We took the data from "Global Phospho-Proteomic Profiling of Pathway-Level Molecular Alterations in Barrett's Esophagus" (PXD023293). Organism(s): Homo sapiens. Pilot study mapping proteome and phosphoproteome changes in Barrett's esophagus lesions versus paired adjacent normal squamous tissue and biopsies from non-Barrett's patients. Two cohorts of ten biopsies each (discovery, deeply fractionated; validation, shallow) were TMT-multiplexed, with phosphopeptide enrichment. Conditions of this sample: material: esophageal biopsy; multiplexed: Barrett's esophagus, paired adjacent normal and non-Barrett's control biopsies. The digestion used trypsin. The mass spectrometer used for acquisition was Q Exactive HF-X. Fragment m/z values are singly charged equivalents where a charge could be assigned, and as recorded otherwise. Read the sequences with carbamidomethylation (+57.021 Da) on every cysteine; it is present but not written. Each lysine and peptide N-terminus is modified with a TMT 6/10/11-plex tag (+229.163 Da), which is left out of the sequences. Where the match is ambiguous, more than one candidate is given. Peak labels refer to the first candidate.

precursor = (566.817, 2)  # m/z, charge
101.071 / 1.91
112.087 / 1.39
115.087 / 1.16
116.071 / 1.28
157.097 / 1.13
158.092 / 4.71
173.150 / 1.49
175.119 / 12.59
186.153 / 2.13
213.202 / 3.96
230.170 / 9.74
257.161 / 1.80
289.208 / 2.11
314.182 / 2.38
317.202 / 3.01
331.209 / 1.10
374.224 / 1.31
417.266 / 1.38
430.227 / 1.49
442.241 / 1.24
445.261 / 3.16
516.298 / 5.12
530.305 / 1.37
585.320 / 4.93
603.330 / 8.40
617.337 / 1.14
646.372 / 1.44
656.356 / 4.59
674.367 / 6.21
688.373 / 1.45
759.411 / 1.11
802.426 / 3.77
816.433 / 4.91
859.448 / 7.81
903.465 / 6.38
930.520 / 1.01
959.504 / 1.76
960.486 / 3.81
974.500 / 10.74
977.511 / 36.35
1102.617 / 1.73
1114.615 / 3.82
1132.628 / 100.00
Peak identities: 101.07 (Q immonium), 112.09 (R-NH3 immonium), 158.09 (y1-NH3), 175.12 (y1), 230.17 (cleaved tag), 257.16 (y2-NH3), 289.21 (a1), 314.18 (y3-NH3), 317.20 (b1), 331.21 (y3), 374.22 (b2), 417.27 (a3), 442.24 (y4-NH3), 445.26 (b3), 516.30 (b4), 530.31 (y5), 585.32 (b5-H2O), 603.33 (b5), 617.34 (y6), 646.37 (a6), 656.36 (b6-H2O), 674.37 (b6), 688.37 (y7), 759.41 (y8), 802.43 (b7), 816.43 (y9), 859.45 (b8), 1132.63 (precursor)
Proposed sequence: SGAASAQGVR
ID confidence: secure
Mods: only the fixed ones | Molecular formula: C43[13C]4H82N15[15N]O16 | Theoretical neutral mass: 1131.6199 Da | Intensity explained: 72% | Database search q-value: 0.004 | Taxon: Homo sapiens | Measured neutral mass: 1131.619 Da | Cleavage: one end was not made by the enzyme | Order not fixed by the main ion series: none